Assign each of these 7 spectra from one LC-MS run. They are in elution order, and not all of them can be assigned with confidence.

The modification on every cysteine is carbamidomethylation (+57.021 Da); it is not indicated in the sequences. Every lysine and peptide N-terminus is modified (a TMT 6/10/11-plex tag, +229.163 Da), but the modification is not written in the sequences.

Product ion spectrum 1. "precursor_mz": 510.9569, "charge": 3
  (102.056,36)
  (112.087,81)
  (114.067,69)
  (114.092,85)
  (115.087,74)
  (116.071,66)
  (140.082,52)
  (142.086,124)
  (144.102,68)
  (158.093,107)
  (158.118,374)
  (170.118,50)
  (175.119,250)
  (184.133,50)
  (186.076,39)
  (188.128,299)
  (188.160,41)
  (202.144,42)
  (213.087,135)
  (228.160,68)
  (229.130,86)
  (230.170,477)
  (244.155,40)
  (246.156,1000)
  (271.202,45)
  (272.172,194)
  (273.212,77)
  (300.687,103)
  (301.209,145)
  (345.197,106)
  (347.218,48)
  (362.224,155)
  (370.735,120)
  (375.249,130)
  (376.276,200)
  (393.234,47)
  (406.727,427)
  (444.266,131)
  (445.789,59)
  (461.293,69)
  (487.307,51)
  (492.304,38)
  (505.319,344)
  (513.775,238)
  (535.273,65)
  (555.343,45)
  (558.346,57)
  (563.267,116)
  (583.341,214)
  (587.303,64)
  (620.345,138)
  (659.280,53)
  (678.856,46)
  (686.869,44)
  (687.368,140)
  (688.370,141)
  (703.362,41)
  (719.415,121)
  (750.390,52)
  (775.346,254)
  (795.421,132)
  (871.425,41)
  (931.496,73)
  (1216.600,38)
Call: AE[Methyl]RPDVDEK, probability 90%
Calculated mass: 1529.8455 Da
Matched intensity: 36%
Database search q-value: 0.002
Organism: Mus musculus
Peak assignments:
| m/z | ion |
|---|---|
| 376.276 | y1 |
| 505.319 | y2 |
| 620.345 | y3 |
| 719.415 | y4 |
| 931.496 | y6 |
| 301.209 | b1 |
| 444.266 | b2 |
| 300.687 | b3(2+) |
| 406.727 | b5(2+) |
| 513.775 | b7(2+) |
| 487.307 | y2-18 |
| 244.155 | y2-18(2+) |
| 583.341 | b3-17 |
| 795.421 | b5-17 |
| 273.212 | a1 |
| 102.056 | imm(E) |
| 112.087 | imm(R-17) |
| 230.170 | cleaved tag |

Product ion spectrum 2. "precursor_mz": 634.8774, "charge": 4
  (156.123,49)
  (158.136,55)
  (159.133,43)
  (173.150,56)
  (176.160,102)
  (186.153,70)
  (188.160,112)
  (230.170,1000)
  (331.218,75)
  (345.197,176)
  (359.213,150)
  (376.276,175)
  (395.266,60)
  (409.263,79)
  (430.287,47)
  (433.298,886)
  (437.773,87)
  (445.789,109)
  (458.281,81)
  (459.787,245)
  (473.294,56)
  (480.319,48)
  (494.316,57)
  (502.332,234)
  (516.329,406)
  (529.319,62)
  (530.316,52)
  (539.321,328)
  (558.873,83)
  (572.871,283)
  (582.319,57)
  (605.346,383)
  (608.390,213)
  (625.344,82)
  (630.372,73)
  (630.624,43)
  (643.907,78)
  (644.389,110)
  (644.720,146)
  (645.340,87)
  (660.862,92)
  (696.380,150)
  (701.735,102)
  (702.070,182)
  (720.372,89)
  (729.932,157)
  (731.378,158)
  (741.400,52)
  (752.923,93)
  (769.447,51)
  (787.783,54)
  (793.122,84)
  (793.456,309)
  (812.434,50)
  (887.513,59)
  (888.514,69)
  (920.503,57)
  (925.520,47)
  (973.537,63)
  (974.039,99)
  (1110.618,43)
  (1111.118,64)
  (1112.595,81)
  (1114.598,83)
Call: ETKTLLAAGDKDGDGK selected as M+1, probability 99%
Calculated mass: 2534.4727 Da
Matched intensity: 66%
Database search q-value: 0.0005
Organism: Mus musculus
Peak assignments:
| m/z | ion |
|---|---|
| 376.276 | y1 |
| 433.298 | y2 |
| 605.346 | y4 |
| 720.372 | y5 |
| 539.321 | y6(2+) |
| 625.344 | y8(2+) |
| 660.862 | y9(2+) |
| 696.380 | y10(2+) |
| 752.923 | y11(2+) |
| 359.213 | b1 |
| 409.263 | b3(2+) |
| 459.787 | b4(2+) |
| 516.329 | b5(2+) |
| 572.871 | b6(2+) |
| 608.390 | b7(2+) |
| 643.907 | b8(2+) |
| 729.932 | b10(2+) |
| 644.389 | b12(3+) |
| 701.735 | b14(3+) |
| 530.316 | y3-18 |
| 331.218 | a1 |
| 630.372 | parent-17(4+) |
| 473.294 | int(DK) |
| 645.340 | int(GDKD) |
| 230.170 | cleaved tag |
| 630.624 | parent-17(4+) iso1 |
| 644.720 | b12(3+) iso1 |
| 702.070 | b14(3+) iso1 |

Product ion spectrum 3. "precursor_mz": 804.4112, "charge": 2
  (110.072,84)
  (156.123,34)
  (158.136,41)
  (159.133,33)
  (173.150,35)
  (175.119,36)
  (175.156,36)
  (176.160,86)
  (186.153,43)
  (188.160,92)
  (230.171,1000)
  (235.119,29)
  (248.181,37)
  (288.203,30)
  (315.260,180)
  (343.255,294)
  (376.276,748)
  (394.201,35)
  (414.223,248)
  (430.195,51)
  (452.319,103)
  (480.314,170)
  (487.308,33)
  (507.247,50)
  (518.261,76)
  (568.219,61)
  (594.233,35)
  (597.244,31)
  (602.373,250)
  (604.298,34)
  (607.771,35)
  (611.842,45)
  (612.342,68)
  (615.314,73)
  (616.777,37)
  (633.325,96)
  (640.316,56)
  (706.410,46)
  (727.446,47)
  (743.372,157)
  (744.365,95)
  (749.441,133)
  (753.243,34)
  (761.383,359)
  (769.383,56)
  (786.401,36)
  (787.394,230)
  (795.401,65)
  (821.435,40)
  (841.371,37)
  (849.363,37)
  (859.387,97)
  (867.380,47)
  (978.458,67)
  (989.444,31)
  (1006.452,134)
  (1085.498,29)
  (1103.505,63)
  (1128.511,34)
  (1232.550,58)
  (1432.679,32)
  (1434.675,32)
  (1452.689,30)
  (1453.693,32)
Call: LHPEDFPEK and a calcium ion in place of two protons (+37.947 Da), position not fixed by the fragments, probability 90%
Organism: Mus musculus
Peak assignments:
| m/z | ion |
|---|---|
| 376.276 | y1 |
| 602.373 | y3 |
| 749.441 | y4 |
| 1128.511 | y7 |
| 343.255 | b1 |
| 480.314 | b2 |
| 859.387 | b5 |
| 430.195 | b5(2+) |
| 1006.452 | b6 |
| 1103.505 | b7 |
| 1232.550 | b8 |
| 616.777 | b8(2+) |
| 487.308 | y2-18 |
| 841.371 | b5-18 |
| 1085.498 | b7-18 |
| 607.771 | b8-18(2+) |
| 315.260 | a1 |
| 452.319 | a2 |
| 978.458 | a6 |
| 795.401 | parent-18(2+) |
| 235.119 | int(HP) |
| 753.243 | int(PE[Cation:Ca]DFPE) |
| 110.072 | imm(H) |
| 230.171 | cleaved tag |

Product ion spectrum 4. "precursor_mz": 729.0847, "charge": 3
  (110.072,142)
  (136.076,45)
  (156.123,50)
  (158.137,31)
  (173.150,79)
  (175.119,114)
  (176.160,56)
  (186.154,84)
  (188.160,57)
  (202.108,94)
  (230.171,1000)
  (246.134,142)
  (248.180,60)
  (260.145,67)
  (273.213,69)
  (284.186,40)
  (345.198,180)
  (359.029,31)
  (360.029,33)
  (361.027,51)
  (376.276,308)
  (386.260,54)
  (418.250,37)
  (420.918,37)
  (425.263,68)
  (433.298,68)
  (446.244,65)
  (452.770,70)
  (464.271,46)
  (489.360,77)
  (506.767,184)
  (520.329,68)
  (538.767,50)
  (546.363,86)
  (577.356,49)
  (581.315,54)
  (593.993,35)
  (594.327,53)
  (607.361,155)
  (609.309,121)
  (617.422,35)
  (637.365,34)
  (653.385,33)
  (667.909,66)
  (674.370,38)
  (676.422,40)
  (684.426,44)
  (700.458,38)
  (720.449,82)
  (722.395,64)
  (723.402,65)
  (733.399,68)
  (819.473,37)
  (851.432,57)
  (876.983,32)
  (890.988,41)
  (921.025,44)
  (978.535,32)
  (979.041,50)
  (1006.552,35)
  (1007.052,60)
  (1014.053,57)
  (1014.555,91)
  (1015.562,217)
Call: DTYLENE[Methyl]KLSSGK, probability 85%; something else, probability 15%
Calculated mass: 2184.2246 Da
Matched intensity: 47%
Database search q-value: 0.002
Organism: Mus musculus
Peak assignments:
| m/z | ion |
|---|---|
| 376.276 | y1 |
| 433.298 | y2 |
| 520.329 | y3 |
| 607.361 | y4 |
| 720.449 | y5 |
| 667.909 | y8(2+) |
| 921.025 | y12(2+) |
| 345.198 | b1 |
| 446.244 | b2 |
| 609.309 | b3 |
| 722.395 | b4 |
| 851.432 | b5 |
| 733.399 | b8(2+) |
| 876.983 | b11(2+) |
| 418.250 | a2 |
| 581.315 | a3 |
| 723.402 | parent-17(3+) |
| 136.076 | imm(Y) |
| 230.171 | cleaved tag |

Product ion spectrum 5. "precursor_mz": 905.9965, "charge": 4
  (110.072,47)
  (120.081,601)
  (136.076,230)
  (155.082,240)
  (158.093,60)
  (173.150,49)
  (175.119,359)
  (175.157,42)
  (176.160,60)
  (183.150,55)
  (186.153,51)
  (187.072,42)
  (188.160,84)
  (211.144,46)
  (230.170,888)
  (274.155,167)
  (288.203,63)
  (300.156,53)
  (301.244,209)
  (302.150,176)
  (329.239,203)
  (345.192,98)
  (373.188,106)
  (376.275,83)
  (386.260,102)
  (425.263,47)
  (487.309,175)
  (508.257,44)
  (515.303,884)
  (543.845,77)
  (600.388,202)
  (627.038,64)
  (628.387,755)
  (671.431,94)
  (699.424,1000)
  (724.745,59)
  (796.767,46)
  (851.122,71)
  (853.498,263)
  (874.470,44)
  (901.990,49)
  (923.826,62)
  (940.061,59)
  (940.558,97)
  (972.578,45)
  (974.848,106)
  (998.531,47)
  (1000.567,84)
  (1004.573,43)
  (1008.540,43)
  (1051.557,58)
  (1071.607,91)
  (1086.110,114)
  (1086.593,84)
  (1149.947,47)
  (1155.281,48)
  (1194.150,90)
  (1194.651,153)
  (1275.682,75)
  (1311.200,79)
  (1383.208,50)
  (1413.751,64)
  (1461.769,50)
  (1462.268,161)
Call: VGEIAPGFAYSEYEKEYE[Methyl]KEQALIR, probability 40%; VGEIAPGFAYSEYEKE[Methyl]YEKEQALIR, probability 40%; VGEIAPGFAYSEYEKEYEKE[Methyl]QALIR, probability 5%; something else, probability 15%
These differ only in where the modification sits.
Organism: Mus musculus
Peak assignments under the best match:
| m/z | ion |
|---|---|
| 175.119 | y1 |
| 288.203 | y2 |
| 600.388 | y5 |
| 543.845 | y7(2+) |
| 940.061 | y11(2+) |
| 627.038 | y11(3+) |
| 1004.573 | y12(2+) |
| 1086.110 | y13(2+) |
| 1194.150 | y15(2+) |
| 1275.682 | y16(2+) |
| 1311.200 | y17(2+) |
| 874.470 | y17(3+) |
| 1461.769 | y20(2+) |
| 974.848 | y20(3+) |
| 998.531 | y21(3+) |
| 329.239 | b1 |
| 386.260 | b2 |
| 515.303 | b3 |
| 628.387 | b4 |
| 699.424 | b5 |
| 853.498 | b7 |
| 1000.567 | b8 |
| 1071.607 | b9 |
| 158.093 | y1-17 |
| 301.244 | a1 |
| 487.309 | a3 |
| 671.431 | a5 |
| 972.578 | a8 |
| 155.082 | int(PG) |
| 187.072 | int(GE) |
| 300.156 | int(GEI) |
| 302.150 | int(PGF) |
| 373.188 | int(APGF) |
| 120.081 | imm(F) |
| 136.076 | imm(Y) |
| 230.170 | cleaved tag |
| 940.558 | y11(2+) iso1 |
| 1194.651 | y15(2+) iso1 |
| 1462.268 | y20(2+) iso1 |

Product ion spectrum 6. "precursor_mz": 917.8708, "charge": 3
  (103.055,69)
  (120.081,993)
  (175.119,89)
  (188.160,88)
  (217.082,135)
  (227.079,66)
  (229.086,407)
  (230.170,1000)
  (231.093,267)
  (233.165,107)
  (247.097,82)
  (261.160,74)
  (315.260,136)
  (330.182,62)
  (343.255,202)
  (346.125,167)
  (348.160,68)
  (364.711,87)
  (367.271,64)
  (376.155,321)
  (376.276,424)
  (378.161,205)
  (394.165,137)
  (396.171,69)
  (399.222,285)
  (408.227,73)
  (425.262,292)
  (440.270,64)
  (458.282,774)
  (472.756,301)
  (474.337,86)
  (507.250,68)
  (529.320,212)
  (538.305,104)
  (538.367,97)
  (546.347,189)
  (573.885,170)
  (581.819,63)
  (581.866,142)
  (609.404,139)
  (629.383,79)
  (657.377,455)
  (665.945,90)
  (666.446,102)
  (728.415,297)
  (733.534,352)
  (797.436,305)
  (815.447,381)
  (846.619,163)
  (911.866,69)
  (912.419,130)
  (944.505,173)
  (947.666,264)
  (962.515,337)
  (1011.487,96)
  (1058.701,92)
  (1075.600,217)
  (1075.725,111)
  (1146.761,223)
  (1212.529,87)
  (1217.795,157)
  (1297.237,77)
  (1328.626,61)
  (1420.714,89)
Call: LDAQASFLSEELAAQTIKK selected as M+1, probability 99%
Calculated mass: 2749.5834 Da
Matched intensity: 69%
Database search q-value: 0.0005
Organism: Mus musculus
Peak assignments:
| m/z | ion |
|---|---|
| 376.276 | y1 |
| 733.534 | y2 |
| 367.271 | y2(2+) |
| 846.619 | y3 |
| 947.666 | y4 |
| 474.337 | y4(2+) |
| 1075.725 | y5 |
| 538.367 | y5(2+) |
| 1146.761 | y6 |
| 573.885 | y6(2+) |
| 1217.795 | y7 |
| 609.404 | y7(2+) |
| 665.945 | y8(2+) |
| 343.255 | b1 |
| 458.282 | b2 |
| 529.320 | b3 |
| 657.377 | b4 |
| 728.415 | b5 |
| 815.447 | b6 |
| 962.515 | b7 |
| 1075.600 | b8 |
| 1420.714 | b11 |
| 1058.701 | y5-17 |
| 440.270 | b2-18 |
| 797.436 | b6-18 |
| 944.505 | b7-18 |
| 315.260 | a1 |
| 629.383 | a4 |
| 911.866 | parent-17(3+) |
| 217.082 | int(SE) |
| 233.165 | int(FL-28) |
| 261.160 | int(FL) |
| 346.125 | int(SEE) |
| 120.081 | imm(F) |
| 230.170 | cleaved tag |
| 666.446 | y8(2+) iso1 |

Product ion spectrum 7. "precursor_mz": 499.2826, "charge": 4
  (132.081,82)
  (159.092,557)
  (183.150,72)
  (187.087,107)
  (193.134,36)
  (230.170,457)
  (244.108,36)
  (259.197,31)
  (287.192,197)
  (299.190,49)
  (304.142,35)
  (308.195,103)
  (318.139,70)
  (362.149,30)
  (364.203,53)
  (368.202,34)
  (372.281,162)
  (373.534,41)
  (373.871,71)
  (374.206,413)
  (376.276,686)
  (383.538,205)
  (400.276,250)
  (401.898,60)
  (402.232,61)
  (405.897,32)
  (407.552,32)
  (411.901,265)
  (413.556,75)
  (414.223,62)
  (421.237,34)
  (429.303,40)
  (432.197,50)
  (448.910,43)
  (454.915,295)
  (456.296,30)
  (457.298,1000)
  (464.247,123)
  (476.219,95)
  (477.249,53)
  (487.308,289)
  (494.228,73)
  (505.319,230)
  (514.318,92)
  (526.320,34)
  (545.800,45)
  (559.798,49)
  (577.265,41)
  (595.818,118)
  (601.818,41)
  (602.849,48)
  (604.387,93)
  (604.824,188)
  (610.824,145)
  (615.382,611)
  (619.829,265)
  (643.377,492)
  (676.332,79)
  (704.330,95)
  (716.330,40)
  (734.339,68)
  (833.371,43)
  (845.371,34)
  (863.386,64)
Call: GIGWIPIGSLEVEK, carrying a calcium ion in place of two protons (+37.947 Da) at an undetermined site, probability 90%
Peak assignments:
| m/z | ion |
|---|---|
| 376.276 | y1 |
| 505.319 | y2 |
| 604.387 | y3 |
| 619.829 | y9(2+) |
| 287.192 | b1 |
| 400.276 | b2 |
| 457.298 | b3 |
| 643.377 | b4 |
| 487.308 | y2-18 |
| 477.249 | y6-18(2+) |
| 610.824 | y9-18(2+) |
| 259.197 | a1 |
| 372.281 | a2 |
| 429.303 | a3 |
| 615.382 | a4 |
| 244.108 | int(GW) |
| 159.092 | imm(W) |
| 230.170 | cleaved tag |

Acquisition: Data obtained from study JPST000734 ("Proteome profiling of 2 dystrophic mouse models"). The sample was taken from Mus musculus. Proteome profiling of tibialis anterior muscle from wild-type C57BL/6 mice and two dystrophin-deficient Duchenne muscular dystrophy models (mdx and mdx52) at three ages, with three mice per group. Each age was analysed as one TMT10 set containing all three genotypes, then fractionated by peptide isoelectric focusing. The sample: strain: C57BL/6 background; material: tibialis anterior muscle; health: mixed: healthy and Duchenne muscular dystrophy models; time: 16 weeks of age; multiplexed genotypes: wild type, mdx, mdx52 (3 mice each); fraction: IEF fraction 62. Proteins were cut into peptides with trypsin. Instrument used: Q Exactive. Fragmentation used: HCD.